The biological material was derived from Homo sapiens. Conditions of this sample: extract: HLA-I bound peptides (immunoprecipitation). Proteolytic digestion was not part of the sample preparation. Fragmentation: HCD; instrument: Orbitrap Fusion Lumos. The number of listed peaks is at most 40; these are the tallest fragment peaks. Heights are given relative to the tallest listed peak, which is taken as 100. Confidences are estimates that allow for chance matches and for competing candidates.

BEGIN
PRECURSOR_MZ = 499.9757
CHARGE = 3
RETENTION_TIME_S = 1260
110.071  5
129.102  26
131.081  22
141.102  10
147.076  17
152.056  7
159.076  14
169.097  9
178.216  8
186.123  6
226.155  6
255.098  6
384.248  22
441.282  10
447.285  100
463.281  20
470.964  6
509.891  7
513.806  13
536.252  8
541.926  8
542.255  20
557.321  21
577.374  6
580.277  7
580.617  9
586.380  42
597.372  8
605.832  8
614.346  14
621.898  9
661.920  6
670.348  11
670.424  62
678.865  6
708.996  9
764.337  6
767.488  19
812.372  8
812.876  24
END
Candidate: SAPAPKKGSKKAVTK
Reliability: tentative
Observed mass: 1496.905 Da
Labelled peaks: 129.102: y1-H2O; 131.081: a2; 159.076: b2; 447.285: y13 3+; 470.964: y14 3+; 577.374: y11-H2O 2+; 586.380: y11 2+; 621.898: y12 2+; 661.920: y13-NH3 2+; 670.424: y13 2+